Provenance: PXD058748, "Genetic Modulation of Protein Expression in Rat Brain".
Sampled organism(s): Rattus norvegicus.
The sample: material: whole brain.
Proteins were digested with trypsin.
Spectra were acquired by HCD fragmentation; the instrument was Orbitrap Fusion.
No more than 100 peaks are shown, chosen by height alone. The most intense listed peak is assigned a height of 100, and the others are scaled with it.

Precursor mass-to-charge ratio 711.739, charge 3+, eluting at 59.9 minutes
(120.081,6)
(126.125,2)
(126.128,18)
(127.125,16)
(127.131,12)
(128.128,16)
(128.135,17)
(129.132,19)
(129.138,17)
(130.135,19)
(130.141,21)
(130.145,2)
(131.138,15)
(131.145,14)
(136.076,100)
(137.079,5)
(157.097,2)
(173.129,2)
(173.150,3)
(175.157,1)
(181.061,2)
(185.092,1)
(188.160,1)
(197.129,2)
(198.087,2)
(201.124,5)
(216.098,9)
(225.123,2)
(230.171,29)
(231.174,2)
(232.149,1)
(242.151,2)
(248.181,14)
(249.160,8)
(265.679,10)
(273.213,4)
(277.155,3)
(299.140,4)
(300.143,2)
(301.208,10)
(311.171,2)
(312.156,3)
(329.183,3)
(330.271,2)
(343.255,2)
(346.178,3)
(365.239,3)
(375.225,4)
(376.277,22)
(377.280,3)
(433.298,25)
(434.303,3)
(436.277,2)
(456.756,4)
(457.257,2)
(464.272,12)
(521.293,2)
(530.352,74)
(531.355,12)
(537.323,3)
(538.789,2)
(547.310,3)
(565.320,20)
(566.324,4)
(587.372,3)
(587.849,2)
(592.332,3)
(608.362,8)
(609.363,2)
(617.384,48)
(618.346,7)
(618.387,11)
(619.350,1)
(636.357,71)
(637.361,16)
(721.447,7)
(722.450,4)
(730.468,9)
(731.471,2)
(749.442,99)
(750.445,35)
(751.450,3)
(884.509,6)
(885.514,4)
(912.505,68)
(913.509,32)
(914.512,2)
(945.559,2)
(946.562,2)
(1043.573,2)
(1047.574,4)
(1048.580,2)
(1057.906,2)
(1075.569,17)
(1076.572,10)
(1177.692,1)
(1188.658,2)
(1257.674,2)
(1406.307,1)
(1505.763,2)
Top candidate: [TMT6plex]-AYTALYYLSQLSPGK[TMT6plex] (almost certain, 99%)
PTMs: a TMT 6/10/11-plex tag on the N-terminus and a TMT 6/10/11-plex tag on K15
Molecular formula: C95[13C]8H159N19[15N]2O27
Monoisotopic mass: 2132.1923 Da
Explained intensity: 93%
Measured neutral mass: 2132.195 Da
Residues the ladder does not order: S9-Q10
Matched peaks: 126.13 (reporter), 126.13 (reporter), 127.13 (reporter), 127.13 (reporter), 128.13 (reporter), 128.14 (reporter), 129.13 (reporter), 129.14 (reporter), 130.14 (reporter), 130.14 (reporter), 130.15 (reporter), 131.14 (reporter), 131.15 (reporter), 136.08 (Imm-Y), 137.08 (Imm-Y M+1), 157.10 (internal SP-CO), 173.13 (internal LS-CO), 185.09 (internal SP), 198.09 (internal SQ-H2O), 201.12 (internal LS), 216.10 (internal SQ), 230.17 (tag ion), 231.17 (tag ion M+1), 242.15 (internal QL), 249.16 (internal LY-CO), 265.68 (y3^2), 273.21 (a1), 277.16 (internal LY), 301.21 (b1), 311.17 (internal LSQ-H2O), 329.18 (internal LSQ), 376.28 (y1), 377.28 (y1 M+1), 433.30 (y2), 434.30 (y2 M+1), 436.28 (a2), 464.27 (b2), 530.35 (y3), 531.36 (y3 M+1), 537.32 (a3), 547.31 (b3-H2O), 565.32 (b3), 566.32 (b3 M+1), 608.36 (a4), 609.36 (a4 M+1), 617.38 (y4), 618.35 (b4-H2O), 618.39 (y4 M+1), 619.35 (b4-H2O M+1), 636.36 (b4), 637.36 (b4 M+1), 721.45 (a5), 722.45 (a5 M+1), 730.47 (y5), 731.47 (y5 M+1), 749.44 (b5), 750.45 (b5 M+1), 751.45 (b5 M+2), 884.51 (a6), 885.51 (a6 M+1), 912.51 (b6), 913.51 (b6 M+1), 914.51 (b6 M+2), 945.56 (y7), 946.56 (y7 M+1), 1047.57 (a7), 1048.58 (a7 M+1), 1075.57 (b7), 1076.57 (b7 M+1), 1188.66 (b8), 1257.67 (b9-H2O)